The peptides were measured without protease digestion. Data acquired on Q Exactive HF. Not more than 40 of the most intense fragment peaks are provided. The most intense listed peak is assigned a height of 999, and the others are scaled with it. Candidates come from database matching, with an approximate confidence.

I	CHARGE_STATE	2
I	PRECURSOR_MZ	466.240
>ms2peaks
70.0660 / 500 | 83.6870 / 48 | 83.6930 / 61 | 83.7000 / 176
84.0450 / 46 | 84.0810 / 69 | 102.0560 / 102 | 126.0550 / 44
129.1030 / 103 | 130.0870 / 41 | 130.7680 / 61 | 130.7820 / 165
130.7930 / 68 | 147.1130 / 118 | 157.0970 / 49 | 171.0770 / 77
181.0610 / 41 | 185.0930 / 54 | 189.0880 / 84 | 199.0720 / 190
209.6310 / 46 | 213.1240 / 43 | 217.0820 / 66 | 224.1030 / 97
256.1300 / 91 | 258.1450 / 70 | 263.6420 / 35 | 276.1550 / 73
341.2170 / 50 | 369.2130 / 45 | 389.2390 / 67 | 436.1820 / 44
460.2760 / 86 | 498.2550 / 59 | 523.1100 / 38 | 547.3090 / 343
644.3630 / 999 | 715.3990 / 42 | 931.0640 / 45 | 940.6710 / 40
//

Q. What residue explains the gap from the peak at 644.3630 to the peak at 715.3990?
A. The peaks are 71.0360 apart, matching alanine (A) with residue mass 71.0371.

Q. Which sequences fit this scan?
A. ESAPSALEK
Estimated confidence: confident, 99%
Could also be: none

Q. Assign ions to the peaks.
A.
70.0660  imm. P
84.0450  imm. E-18
84.0810  imm. K-17
102.0560  a(1)
129.1030  y(1)-18
130.0870  y(1)-17
147.1130  y(1)
157.0970  int(PS-28)
185.0930  int(PS)
189.0880  a(2)
199.0720  b(2)-18
217.0820  b(2)
256.1300  int(SAP)
258.1450  y(2)-18
276.1550  y(2)
369.2130  int(PSAL)
389.2390  y(3)
460.2760  y(4)
498.2550  int(PSALE)
547.3090  y(5)
644.3630  y(6)
715.3990  y(7)

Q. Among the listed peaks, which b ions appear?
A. b2.

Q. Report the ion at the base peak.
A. The ion y(6) accounts for m/z 644.3630: the last 6 residues (PSALEK), charge 1+.

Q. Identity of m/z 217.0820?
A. The ion b(2) gives the peak at m/z 217.0820; it corresponds to the first 2 residues (ES), charge 1+.

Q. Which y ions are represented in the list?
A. y1, y2, y3, y4, y5, y6 and y7.